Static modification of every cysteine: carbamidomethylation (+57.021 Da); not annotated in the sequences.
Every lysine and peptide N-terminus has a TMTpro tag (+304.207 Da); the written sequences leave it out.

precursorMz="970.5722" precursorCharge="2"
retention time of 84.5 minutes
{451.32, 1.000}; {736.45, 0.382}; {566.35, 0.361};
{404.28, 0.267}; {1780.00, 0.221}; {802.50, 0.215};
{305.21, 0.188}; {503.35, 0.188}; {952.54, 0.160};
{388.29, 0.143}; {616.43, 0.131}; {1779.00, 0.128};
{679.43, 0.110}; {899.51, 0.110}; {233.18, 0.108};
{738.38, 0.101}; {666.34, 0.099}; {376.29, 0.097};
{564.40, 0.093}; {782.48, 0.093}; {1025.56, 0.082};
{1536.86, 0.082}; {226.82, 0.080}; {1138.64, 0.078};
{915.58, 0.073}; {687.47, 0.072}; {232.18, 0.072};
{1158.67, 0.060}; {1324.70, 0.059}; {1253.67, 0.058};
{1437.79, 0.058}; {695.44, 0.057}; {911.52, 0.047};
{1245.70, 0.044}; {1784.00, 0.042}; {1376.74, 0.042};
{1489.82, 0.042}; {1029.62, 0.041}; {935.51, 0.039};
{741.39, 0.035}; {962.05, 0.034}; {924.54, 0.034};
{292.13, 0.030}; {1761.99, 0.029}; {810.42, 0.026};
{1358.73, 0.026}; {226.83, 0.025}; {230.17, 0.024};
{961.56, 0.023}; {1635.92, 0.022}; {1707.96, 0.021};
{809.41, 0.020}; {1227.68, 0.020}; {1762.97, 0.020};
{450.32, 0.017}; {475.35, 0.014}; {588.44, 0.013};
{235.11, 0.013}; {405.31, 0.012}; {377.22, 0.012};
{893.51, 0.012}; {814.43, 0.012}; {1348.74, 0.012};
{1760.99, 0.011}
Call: VVLADINESMLK - 0.99
Mods: only the fixed ones; Molecular formula: C74[13C]14H152N16[15N]4O25S; Monoisotopic mass: 1939.1309 Da; Mass error: -0.6 ppm; Explained intensity: 57%; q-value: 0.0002
Interpreted peaks:
{451.32, 1.000} (y1+); {736.45, 0.382} (unknown); {566.35, 0.361} (unknown);
{404.28, 0.267} (b1+); {1780.00, 0.221} (unknown); {802.50, 0.215} (b5+);
{305.21, 0.188} (tag ion); {503.35, 0.188} (b2+); {952.54, 0.160} (unknown);
{388.29, 0.143} (unknown); {616.43, 0.131} (b3+); {1779.00, 0.128} (unknown);
{679.43, 0.110} (unknown); {899.51, 0.110} (unknown); {233.18, 0.108} (unknown);
{738.38, 0.101} (unknown); {666.34, 0.099} (unknown); {376.29, 0.097} (a1+);
{564.40, 0.093} (y2+); {782.48, 0.093} (y4+); {1025.56, 0.082} (y6+);
{1536.86, 0.082} (y11+); {226.82, 0.080} (unknown); {1138.64, 0.078} (y7+);
{915.58, 0.073} (b6+); {687.47, 0.072} (b4+); {232.18, 0.072} (unknown);
{1158.67, 0.060} (b8+); {1324.70, 0.059} (y9+); {1253.67, 0.058} (y8+);
{1437.79, 0.058} (y10+); {695.44, 0.057} (y3+); {911.52, 0.047} (y5+);
{1245.70, 0.044} (b9+); {1784.00, 0.042} (unknown); {1376.74, 0.042} (b10+);
{1489.82, 0.042} (b11+); {1029.62, 0.041} (b7+); {935.51, 0.039} (unknown);
{741.39, 0.035} (unknown); {962.05, 0.034} (parent-NH3++); {924.54, 0.034} (unknown);
{292.13, 0.030} (unknown); {1761.99, 0.029} (unknown); {810.42, 0.026} (unknown);
{1358.73, 0.026} (b10-H2O+); {226.83, 0.025} (unknown); {230.17, 0.024} (unknown);
{961.56, 0.023} (parent-H2O++); {1635.92, 0.022} (unknown); {1707.96, 0.021} (unknown);
{809.41, 0.020} (unknown); {1227.68, 0.020} (unknown); {1762.97, 0.020} (unknown);
{450.32, 0.017} (unknown); {475.35, 0.014} (a2+); {588.44, 0.013} (a3+);
{235.11, 0.013} (unknown); {405.31, 0.012} (unknown); {377.22, 0.012} (unknown);
{893.51, 0.012} (y5-H2O+); {814.43, 0.012} (unknown); {1348.74, 0.012} (a10+);
{1760.99, 0.011} (unknown)

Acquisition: The proteins had been digested by trypsin. Instrument of acquisition: Orbitrap Fusion Lumos.